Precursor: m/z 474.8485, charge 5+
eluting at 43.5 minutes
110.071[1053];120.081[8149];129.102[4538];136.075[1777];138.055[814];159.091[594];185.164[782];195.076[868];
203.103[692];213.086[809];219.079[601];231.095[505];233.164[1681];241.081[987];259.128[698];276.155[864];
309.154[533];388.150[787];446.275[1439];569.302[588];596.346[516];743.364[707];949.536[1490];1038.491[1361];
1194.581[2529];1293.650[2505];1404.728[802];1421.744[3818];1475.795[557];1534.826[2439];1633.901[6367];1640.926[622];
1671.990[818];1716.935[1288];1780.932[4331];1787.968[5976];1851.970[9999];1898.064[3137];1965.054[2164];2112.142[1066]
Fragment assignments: 276.155 y2 +KE, 743.364 y6, 1038.491 y9 +ASH, 1194.581 y11 +GV, 1293.650 y12 +V, 1421.744 y13 +K, 1534.826 y14 +I, 1633.901 y15 +V, 1780.932 y16 +M(+15.99), 1851.970 y17 +A, 1965.054 y18 +L, 259.128 y2-NH3, 1404.728 y13-NH3, 1716.935 y16-CH4SO, 1787.968 y17-CH4SO, 241.081 b2-H2O, 388.150 b3-H2O, 231.095 a2, 219.079 AM(+15.99) internal, 110.071 imm. H, 120.081 imm. F
Best candidate: EEFLAM(+15.99)VIKVGVASHKDSHKE (confidence 0.99)
Elemental formula: C104H168N28O33S; Explained intensity: 71%; Cleavages seen: 11 of 20; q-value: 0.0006; Organism: Mus musculus; Neutral mass: 2369.206 Da; Order not shown by the fragments: E1-F3, G11-V12, A13-H15, K16-H19, K20-E21

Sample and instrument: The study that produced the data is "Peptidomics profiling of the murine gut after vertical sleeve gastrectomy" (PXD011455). The sample was sourced from Mus musculus. Tissue homogenised in 6M guanidine HCl, proteins precipitated with 80% acetonitrile, HLB micro-elution SPE, reduction and alkylation; nano and normal flow LC-MS/MS on Ultimate 3000 with Q Exactive Plus, data-dependent acquisition, intact peptide search. No digest: the peptides were measured without adding a protease.